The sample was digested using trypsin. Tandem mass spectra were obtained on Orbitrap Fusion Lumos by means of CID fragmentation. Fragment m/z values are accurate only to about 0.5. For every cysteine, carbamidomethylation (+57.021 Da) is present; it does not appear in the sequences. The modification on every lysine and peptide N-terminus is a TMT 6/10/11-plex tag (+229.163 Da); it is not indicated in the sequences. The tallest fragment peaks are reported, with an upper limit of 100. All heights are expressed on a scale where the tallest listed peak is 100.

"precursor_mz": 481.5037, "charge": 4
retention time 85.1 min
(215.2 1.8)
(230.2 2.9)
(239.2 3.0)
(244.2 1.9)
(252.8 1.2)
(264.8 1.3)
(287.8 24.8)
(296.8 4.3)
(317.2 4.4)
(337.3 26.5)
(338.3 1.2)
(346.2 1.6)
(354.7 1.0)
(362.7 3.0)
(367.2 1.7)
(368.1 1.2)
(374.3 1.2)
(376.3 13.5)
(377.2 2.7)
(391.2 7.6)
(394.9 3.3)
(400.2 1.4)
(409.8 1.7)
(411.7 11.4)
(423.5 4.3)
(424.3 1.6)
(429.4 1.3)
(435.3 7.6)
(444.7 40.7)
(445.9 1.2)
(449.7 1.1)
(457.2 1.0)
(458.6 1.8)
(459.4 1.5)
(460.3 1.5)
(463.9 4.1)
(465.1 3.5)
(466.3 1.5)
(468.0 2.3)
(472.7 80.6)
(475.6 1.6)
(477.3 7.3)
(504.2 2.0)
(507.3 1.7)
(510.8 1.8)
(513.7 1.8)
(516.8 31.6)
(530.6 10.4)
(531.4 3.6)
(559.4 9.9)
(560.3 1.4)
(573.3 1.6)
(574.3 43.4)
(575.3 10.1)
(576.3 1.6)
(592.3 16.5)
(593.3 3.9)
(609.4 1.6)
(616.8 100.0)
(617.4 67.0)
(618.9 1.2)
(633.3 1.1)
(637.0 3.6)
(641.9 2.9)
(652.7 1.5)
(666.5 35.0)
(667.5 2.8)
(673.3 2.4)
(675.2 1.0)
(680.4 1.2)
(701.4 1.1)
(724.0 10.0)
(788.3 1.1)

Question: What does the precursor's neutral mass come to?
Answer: Subtract 1.00728 from the m/z and multiply the result by 4: 1921.986 Da.

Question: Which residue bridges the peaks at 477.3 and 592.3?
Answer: The separation is 115.0, consistent with aspartate (D) at residue mass 115.0.

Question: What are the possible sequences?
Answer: HHEGGVDVGDVDTK
How sure: high, 99%

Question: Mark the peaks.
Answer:
376.3	y1
477.3	y2
239.2	y2 2+
592.3	y3
296.8	y3 2+
617.4	y10 2+
317.2	b3 2+
559.4	b9 2+
616.8	b10 2+
411.7	b10 3+
666.5	b11 2+
444.7	b11 3+
724.0	b12 2+
516.8	b13 3+
530.6	b8 2+ or y8-H2O 2+
377.2	y1 iso1
593.3	y3 iso1

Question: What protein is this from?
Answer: ATP-citrate synthase (Acly, P16638), residues 135 to 148.